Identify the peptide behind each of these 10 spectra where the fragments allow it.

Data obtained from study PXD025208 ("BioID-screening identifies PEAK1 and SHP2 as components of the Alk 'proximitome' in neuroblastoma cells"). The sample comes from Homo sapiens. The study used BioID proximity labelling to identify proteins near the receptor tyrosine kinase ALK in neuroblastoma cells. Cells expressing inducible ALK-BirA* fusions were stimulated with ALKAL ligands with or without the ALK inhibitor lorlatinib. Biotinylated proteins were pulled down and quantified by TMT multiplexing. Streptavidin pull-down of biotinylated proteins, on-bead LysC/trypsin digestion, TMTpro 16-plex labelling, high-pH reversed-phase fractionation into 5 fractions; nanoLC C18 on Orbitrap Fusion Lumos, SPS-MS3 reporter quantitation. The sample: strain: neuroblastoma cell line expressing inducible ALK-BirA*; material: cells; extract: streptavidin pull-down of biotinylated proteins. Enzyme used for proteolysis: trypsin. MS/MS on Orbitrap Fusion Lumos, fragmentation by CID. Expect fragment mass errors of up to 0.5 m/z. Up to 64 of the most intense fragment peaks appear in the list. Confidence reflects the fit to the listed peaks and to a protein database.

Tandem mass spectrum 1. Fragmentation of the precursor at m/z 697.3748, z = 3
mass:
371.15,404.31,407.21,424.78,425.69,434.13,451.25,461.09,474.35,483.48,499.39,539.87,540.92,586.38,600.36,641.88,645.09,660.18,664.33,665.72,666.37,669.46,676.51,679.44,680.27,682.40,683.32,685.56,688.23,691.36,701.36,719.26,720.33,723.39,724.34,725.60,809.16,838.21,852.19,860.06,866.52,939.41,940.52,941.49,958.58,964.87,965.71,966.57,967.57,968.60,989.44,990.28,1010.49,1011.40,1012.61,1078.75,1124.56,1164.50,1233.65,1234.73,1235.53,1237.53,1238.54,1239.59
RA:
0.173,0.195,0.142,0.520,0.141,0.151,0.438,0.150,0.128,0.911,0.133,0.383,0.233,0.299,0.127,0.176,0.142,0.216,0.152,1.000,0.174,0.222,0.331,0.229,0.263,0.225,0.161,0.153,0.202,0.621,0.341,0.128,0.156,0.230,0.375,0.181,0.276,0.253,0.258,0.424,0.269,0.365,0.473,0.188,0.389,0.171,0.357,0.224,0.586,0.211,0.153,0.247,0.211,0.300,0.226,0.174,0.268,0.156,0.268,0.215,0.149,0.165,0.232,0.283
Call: [+304.2071]-TPESFVLASEHNTPVR via the M+2 peak, probability 0.98
Annotation:
ion	m/z
y3	371.15
b6^2+	483.48
y5	586.38
y12^2+	685.56
b4-H2O	701.36
b4	719.26
y6	723.39
b12^2+	809.16
b5	866.52
y8	939.41
b6	965.71
b6 isotope	966.57
y9	1010.49
b7	1078.75

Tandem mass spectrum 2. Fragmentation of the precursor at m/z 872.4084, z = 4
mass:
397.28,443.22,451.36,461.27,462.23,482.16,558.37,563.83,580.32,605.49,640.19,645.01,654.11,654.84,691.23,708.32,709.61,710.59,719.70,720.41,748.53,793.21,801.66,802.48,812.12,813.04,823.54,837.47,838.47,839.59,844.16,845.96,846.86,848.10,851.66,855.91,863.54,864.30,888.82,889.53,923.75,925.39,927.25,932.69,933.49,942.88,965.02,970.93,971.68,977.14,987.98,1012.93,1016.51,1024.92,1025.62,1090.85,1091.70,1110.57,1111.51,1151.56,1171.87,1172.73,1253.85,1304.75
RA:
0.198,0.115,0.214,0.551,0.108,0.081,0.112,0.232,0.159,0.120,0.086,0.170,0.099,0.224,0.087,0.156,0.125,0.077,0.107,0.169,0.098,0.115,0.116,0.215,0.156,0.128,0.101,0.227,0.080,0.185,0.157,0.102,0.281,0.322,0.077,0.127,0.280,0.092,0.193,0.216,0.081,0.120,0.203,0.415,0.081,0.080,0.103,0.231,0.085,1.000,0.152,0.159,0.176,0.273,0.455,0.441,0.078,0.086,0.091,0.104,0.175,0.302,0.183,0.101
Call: [+304.2071]-SS[+79.9663]PHSTYYMGQSSSGGSIHSNLEQEK[+304.2071], probability 0.75 / [+304.2071]-S[+79.9663]SPHSTYYMGQSSSGGSIHSNLEQEK[+304.2071], probability 0.15
Annotation, assuming the first:
ion	m/z
b4^2+	397.28
y1	451.36
b2-H3PO4	461.27
b2-H3PO4 isotope	462.23
y2	580.32
b8-H3PO4^2+	605.49
y8^2+	645.01
y3	708.32
b10^2+	748.53
b4	793.21
y4	837.47
y4 isotope	838.47
precursor-H3PO4^4+	848.10
b22-H3PO4^3+	851.66
b12^2+	855.91
y14^2+	888.82
y15^2+	932.69
b14^2+	942.88
b15^2+	971.68
y24^3+	977.14
y17^2+	1024.92
y18^2+	1090.85
y7	1151.56
y20^2+	1253.85

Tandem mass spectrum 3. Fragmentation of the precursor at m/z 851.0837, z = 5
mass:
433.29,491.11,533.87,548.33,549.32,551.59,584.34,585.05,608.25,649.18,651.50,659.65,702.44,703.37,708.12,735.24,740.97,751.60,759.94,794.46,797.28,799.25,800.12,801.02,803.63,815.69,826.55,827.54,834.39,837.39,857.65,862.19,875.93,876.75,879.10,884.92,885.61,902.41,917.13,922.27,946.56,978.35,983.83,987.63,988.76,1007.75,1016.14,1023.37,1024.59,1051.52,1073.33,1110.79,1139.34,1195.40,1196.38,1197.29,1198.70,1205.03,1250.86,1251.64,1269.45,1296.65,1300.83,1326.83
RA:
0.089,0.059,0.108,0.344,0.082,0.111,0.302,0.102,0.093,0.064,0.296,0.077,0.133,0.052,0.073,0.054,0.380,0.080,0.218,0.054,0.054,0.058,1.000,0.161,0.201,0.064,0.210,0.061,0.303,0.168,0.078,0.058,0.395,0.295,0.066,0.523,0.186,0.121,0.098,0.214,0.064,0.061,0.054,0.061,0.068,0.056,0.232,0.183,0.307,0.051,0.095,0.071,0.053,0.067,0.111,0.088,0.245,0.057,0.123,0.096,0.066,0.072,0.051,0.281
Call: [+304.2071]-K[+304.2071]QK[+304.2071]PQEVPQEN[+0.9840]GMEDPSISFSK[+304.2071]PK[+304.2071] via the M+1 peak, probability 0.85
Annotation:
ion	m/z
b2^2+ or y1-H2O	433.29
y2	548.33
y2 isotope	549.32
y6^2+	651.50
y7^2+	708.12
y8^2+	751.60
b12^3+	759.94
y9^2+	800.12
b13^3+	803.63
b6^2+	826.55
y17^3+	834.39
y10^2+	857.65
b7^2+	875.93
b15^3+	884.92
y11^2+	922.27
y12^2+	987.63
b9^2+	988.76
y13^2+	1016.14
b11^2+	1110.79
b12^2+	1139.34
y17^2+	1250.86
b14^2+	1269.45
b15^2+	1326.83

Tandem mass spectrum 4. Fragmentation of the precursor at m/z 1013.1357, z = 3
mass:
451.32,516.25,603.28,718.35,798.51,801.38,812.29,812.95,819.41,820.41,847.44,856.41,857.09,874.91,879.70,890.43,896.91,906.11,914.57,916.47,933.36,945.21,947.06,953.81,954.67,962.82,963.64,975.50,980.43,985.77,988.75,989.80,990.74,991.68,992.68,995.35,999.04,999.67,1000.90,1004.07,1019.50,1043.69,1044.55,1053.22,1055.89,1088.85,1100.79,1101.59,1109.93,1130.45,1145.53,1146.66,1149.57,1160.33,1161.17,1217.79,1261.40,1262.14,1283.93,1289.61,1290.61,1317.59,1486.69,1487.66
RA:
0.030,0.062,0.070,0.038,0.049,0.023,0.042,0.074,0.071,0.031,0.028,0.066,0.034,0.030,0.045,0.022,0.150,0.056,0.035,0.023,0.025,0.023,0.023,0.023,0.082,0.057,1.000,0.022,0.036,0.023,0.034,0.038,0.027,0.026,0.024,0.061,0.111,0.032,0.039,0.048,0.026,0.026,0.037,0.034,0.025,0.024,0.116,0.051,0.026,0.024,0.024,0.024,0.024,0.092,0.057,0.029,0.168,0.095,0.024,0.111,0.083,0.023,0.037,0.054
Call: [+304.2071]-TSLYFDEEPELEMESLTDSPEDR via the M+1 peak, probability 0.90
Annotation:
ion	m/z
y4	516.25
y5	603.28
y6	718.35
y7-H2O	801.38
y7	819.41
y7 isotope	820.41
b5	916.47
y9	1019.50
b16-H2O^2+	1100.79
b17^2+	1160.33
b19^2+	1261.40
b8	1289.61
b8 isotope	1290.61

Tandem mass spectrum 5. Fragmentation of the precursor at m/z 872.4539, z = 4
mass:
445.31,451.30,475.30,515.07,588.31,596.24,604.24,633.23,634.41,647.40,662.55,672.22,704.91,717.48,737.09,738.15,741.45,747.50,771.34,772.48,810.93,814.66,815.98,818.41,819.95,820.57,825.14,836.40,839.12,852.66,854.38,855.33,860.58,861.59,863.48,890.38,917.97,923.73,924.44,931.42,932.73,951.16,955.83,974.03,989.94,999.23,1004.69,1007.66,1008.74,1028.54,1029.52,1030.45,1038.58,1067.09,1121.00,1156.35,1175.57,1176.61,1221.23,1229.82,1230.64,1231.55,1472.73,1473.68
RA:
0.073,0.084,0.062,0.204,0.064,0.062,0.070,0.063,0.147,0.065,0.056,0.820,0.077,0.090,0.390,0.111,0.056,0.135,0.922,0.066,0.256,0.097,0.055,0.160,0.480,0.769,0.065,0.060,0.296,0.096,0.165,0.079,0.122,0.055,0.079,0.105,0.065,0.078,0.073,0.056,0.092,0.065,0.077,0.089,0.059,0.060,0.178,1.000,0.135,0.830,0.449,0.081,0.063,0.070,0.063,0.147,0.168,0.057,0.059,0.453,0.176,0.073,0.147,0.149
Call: [+304.2071]-HFWDGK[+304.2071]EYDNLPEAFPITLEWGGR via the M+1 peak, probability 0.98
Annotation:
ion	m/z
y4	475.30
y9^2+	515.07
y10^2+	588.31
y5	604.24
y6	717.48
y13^2+	737.09
a3 or b13^3+	747.50
b14^3+	771.34
y7	818.41
b8^2+	836.40
b16^3+	852.66
b4	890.38
y8	931.42
b10^2+	951.16
b20^3+	1004.69
b11^2+	1007.66
y9	1028.54
y9 isotope	1029.52
b14^2+	1156.35
y10	1175.57
y10 isotope	1176.61
b15^2+	1229.82
y13	1472.73
y13 isotope	1473.68

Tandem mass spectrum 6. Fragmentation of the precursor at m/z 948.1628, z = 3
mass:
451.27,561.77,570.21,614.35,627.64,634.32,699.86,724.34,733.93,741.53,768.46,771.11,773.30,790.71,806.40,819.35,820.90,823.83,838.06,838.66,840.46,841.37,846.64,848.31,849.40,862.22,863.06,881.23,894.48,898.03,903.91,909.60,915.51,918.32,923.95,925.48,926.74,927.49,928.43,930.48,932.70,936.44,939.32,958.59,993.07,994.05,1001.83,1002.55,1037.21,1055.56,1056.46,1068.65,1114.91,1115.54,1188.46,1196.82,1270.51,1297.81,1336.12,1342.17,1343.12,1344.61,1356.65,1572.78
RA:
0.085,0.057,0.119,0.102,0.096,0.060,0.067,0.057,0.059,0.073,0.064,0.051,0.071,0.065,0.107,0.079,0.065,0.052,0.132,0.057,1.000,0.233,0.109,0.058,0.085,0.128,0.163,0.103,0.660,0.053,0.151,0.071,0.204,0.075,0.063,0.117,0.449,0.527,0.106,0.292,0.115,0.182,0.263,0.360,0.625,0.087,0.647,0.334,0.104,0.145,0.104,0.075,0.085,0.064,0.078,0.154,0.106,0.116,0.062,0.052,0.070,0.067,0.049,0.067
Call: K[+304.2071]HQELQAMQM[+15.9949]ELQSPEYK[+304.2071], probability 0.80 / [+304.2071]-KHQELQAMQM[+15.9949]ELQSPEYK[+304.2071], probability 0.10 / K[+304.2071]HQELQAM[+15.9949]QMELQSPEYK[+304.2071], probability 0.05
Annotation, assuming the first:
ion	m/z
y1	451.27
b2 or b7^2+	570.21
y2	614.35
b9^2+	699.86
b10^2+	773.30
b11^2+	838.06
y4	840.46
y4 isotope	841.37
b12^2+	894.48
y5	927.49
y5 isotope	928.43
b13^2+	958.59
b14-H2O^2+	993.07
b14^2+	1001.83
y6	1055.56
y6 isotope	1056.46
b6	1068.65
b16^2+	1114.91
b17^2+ or y17-H2O^2+	1196.82
y8	1297.81
y10	1572.78

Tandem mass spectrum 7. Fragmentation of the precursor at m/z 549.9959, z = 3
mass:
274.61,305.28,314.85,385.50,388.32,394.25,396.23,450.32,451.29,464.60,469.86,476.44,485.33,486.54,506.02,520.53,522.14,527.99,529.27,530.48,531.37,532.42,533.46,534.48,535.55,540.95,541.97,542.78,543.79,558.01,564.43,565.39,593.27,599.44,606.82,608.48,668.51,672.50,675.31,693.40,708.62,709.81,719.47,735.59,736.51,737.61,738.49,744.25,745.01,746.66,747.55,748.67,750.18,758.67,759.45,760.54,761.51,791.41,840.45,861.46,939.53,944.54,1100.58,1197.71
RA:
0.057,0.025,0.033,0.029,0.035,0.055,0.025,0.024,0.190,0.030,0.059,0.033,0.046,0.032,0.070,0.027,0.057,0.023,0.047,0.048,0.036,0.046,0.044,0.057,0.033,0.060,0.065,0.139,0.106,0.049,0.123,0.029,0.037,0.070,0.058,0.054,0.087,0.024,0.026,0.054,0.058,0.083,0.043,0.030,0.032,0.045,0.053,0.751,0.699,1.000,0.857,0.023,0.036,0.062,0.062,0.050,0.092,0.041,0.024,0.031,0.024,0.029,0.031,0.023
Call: [+304.2071]-SRPYFELK[+304.2071], probability 0.85
Annotation:
ion	m/z
y1	451.29
b6^2+	542.78
y2	564.43
y2 isotope	565.39
b7^2+	599.44
y3	693.40
y4	840.45
y6	1100.58
b7	1197.71

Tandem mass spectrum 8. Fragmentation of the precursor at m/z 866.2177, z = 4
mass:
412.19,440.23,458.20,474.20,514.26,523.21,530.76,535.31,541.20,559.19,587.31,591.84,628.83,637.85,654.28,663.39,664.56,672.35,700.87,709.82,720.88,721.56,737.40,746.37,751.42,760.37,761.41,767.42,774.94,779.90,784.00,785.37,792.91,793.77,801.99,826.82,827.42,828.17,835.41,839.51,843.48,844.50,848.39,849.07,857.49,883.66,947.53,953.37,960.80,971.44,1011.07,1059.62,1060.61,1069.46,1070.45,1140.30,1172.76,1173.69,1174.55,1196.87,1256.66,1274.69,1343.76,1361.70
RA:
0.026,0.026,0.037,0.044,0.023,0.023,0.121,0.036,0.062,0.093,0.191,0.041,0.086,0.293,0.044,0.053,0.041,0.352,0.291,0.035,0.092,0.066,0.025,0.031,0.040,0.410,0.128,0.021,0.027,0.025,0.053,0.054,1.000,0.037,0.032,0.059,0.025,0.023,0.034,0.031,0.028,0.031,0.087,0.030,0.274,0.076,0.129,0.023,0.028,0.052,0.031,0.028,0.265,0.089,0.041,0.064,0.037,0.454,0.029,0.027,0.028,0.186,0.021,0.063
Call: [+304.2071]-EK[+304.2071]LSNFLPDLPGMIDLPGSHDNSSLR via the M+1 peak, probability 0.80
Annotation:
ion	m/z
y5-NH3	559.19
b7^2+	720.88
y16^2+	848.39
y19^2+	1011.07
y10	1069.46
y10 isotope	1070.45
b15^2+	1140.30
b16^2+	1196.87

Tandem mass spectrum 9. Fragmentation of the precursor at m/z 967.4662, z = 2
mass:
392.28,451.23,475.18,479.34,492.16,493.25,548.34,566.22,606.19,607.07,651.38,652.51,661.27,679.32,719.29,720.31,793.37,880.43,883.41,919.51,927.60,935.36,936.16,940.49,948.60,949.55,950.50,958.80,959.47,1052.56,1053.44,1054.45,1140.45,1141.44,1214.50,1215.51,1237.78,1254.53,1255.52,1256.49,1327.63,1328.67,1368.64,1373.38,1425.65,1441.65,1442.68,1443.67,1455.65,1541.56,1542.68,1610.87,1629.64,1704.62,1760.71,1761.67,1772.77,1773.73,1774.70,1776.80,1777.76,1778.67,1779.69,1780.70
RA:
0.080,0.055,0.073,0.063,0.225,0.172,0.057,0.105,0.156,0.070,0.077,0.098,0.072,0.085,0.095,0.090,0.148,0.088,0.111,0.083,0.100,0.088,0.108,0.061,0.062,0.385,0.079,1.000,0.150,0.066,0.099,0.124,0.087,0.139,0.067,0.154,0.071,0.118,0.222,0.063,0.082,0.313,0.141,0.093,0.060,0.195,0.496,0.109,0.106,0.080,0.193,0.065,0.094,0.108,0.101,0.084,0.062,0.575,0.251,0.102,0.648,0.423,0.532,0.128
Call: [+304.2071]-SSSLNSGN[+0.9840]YLNPAC[+45.9877]R, probability 0.75 / [+304.2071]-SSSLNSGNYLN[+0.9840]PAC[+45.9877]R, probability 0.15
Annotation, assuming the first:
ion	m/z
b1	392.28
a2	451.23
y4-NH3	475.18
b2	479.34
y4	492.16
b3-H2O	548.34
b3	566.22
y5	606.19
y5 isotope	607.07
a4	651.38
b4-H2O	661.27
b4	679.32
y6	719.29
b5	793.37
b6	880.43
b7-H2O	919.51
precursor-H2O^2+	958.80
b8	1052.56
y9	1054.45
y10	1141.44
b9	1215.51
y11	1255.52
y11 isotope	1256.49
b10	1328.67
y12	1368.64
b11-NH3	1425.65
b11	1442.68
b11 isotope	1443.67
y13	1455.65
y14	1542.68
b13	1610.87

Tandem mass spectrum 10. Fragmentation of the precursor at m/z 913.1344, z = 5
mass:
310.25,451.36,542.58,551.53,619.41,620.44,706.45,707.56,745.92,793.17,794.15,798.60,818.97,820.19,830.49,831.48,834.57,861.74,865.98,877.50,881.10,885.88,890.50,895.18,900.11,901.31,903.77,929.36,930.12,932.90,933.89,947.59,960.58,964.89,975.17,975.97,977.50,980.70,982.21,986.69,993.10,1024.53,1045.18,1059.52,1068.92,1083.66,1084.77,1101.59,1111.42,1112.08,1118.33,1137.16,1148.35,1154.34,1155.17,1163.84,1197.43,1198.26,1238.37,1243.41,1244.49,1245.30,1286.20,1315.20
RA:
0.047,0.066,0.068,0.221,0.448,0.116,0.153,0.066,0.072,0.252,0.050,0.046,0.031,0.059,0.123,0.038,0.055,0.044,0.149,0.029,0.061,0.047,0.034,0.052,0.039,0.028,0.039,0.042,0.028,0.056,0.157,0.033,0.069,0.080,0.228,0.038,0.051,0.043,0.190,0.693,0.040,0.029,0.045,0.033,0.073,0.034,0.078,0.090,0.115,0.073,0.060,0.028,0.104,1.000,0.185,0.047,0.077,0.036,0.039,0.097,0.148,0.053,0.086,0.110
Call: [+304.2071]-TPAQQPGPAK[+304.2071]PPTQQVGTPK[+304.2071]PLAQQPGLQSPAK[+304.2071] via the M+1 peak, probability 0.95
Annotation:
ion	m/z
y3^2+	310.25
y1	451.36
y8^2+	551.53
y3	619.41
y3 isotope	620.44
y4	706.45
y4 isotope	707.56
b10^2+	793.17
b5	830.49
b5 isotope	831.48
y5	834.57
y6	947.59
b20^3+	975.17
y7-H2O	986.69
y8-H2O	1083.66
y8	1101.59
b24^3+	1111.42
b16^2+	1118.33
b25^3+	1154.34
y17^2+	1163.84
b18^2+	1197.43
b28^3+	1243.41
y28^3+	1244.49
b30^3+	1315.20